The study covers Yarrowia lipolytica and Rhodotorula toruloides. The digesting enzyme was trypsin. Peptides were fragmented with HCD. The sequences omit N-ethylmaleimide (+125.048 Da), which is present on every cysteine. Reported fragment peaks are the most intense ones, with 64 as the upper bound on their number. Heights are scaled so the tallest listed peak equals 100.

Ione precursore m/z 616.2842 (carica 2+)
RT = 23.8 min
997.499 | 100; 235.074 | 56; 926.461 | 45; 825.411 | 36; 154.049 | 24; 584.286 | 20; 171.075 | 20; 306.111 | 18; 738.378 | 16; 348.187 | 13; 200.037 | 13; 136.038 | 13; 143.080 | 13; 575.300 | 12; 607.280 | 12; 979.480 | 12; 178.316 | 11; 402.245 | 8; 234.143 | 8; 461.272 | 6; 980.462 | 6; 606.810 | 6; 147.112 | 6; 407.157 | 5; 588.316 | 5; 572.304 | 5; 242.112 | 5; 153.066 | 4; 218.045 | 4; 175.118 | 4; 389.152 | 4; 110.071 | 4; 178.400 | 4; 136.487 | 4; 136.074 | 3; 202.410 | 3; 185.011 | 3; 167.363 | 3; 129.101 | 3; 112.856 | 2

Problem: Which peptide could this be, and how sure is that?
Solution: SM(ox)ATSYNLNSK
Confidence: 99%
Competing matches: n/a

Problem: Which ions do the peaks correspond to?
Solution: y1 +K (147.112) | y2 +S (234.143) | y3 +N (348.187) | y4 +L (461.272) | y6 +YN (738.378) | y7 +S (825.411) | y8 +T (926.461) | y9 +A (997.499) | b2 +SM(ox) (235.074) | b3 +A (306.111) | b4 +T (407.157) | y1-H2O (129.101) | y9-H2O (979.480) | y9-NH3 (980.462) | b2-CH4SO (171.075) | b3-CH4SO (242.112) | b4-H2O (389.152) | p-CH4SO++ (584.286) | p-H2O++ (607.280) | immonium Y (136.074)